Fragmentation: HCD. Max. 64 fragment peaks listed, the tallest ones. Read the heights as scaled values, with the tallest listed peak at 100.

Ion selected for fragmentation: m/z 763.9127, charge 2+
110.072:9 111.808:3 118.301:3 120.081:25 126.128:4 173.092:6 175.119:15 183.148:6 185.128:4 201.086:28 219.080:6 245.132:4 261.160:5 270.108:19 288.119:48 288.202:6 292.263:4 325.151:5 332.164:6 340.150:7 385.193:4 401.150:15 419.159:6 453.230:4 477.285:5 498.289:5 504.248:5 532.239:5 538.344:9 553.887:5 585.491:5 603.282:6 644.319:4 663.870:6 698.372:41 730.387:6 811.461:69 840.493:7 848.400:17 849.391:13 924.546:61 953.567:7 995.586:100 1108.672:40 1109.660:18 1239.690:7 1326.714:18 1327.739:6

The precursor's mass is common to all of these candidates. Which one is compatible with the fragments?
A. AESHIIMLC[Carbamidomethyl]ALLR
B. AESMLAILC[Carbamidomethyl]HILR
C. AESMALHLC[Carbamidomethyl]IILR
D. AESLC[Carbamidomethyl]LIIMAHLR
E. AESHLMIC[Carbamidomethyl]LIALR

Answer: B (AESMLAILC[Carbamidomethyl]HILR).

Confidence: 99%
Peak identities: {"110.072": "imm H", "173.092": "a2", "175.119": "y1", "185.128": "internal-LA", "201.086": "b2", "219.080": "internal-SM", "245.132": "internal-ML", "270.108": "b3-H2O", "288.119": "b3", "288.202": "y2", "332.164": "internal-SML", "401.150": "b4-H2O", "419.159": "b4", "498.289": "y8^2+", "504.248": "a5", "532.239": "b5", "538.344": "y4", "603.282": "b6", "663.870": "y11^2+", "698.372": "y5", "811.461": "y6", "924.546": "y7", "995.586": "y8", "1108.672": "y9", "1239.690": "y10", "1326.714": "y11"}